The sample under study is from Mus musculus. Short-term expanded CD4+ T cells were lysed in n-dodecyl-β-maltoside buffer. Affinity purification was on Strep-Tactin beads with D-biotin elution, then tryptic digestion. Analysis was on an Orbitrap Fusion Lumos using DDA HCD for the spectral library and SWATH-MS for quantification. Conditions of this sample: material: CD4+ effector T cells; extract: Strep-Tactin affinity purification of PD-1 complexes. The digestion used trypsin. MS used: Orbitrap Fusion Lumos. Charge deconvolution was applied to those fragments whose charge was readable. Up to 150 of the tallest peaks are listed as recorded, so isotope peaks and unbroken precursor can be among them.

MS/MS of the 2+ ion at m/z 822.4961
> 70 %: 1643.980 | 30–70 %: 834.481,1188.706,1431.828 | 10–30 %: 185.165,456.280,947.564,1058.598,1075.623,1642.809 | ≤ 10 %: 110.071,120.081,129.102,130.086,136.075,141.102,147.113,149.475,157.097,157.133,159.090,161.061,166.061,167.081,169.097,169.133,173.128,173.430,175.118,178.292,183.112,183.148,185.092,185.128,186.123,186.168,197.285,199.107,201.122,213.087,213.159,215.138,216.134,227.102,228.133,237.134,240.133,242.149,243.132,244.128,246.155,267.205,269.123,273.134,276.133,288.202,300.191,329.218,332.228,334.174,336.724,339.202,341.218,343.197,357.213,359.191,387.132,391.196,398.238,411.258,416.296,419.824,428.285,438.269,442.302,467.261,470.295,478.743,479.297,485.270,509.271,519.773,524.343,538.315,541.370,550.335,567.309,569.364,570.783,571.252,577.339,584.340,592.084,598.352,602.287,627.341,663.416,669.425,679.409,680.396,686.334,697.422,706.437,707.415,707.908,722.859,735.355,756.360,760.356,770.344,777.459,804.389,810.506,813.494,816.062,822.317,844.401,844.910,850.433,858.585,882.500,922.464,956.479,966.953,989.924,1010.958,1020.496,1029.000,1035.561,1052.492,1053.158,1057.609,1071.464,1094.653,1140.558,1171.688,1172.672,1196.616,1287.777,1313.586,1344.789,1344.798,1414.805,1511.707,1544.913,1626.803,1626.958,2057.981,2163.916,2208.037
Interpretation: VISGVLQLGNIAFK(+57.02)K [0.90]
Mods: carbamidomethylation on K14
Chemical formula: C76H130N20O20
Precursor mass error: +0.4 ppm
Matched intensity: 80%
Measured neutral mass: 1642.978 Da
What each peak is:
Imm-F 120.08
y1-H2O 129.10
y1-NH3 130.09
y1 147.11
int(GV) 157.10
int(IA-CO) 157.13
int(IS-CO) 173.13
int(IS-H2O) 183.11
int(IA) 185.13
a2 185.17
a2+i 186.17
int(IS) 201.12
b2 213.16
int(NI) 228.13
int(LQ) 242.15
int(SGV) 244.13
b3 300.19
a4 329.22
y2 332.23
b4-H2O 339.20
int(VLQ) 341.22
b4 357.21
int(GVLQ) 398.24
a5 428.29
b5-H2O 438.27
b5 456.28
y3 479.30
y9(2+) 538.32
a6 541.37
y4 550.34
b6 569.36
y5 663.42
a7 669.43
b7-H2O 679.41
b7-NH3 680.40
b7 697.42
y13-H2O(2+) 707.42
y13-NH3(2+) 707.91
y6 777.46
b8 810.51
prec-H2O(2+) 813.49
y7 834.48
y8 947.56
y9-NH3 1058.60
y9 1075.62
b11 1094.65
y10-NH3 1171.69
y10 1188.71
y11 1287.78
y12 1344.80
y13-NH3 1414.81
y13 1431.83
y14 1544.91
prec 1643.98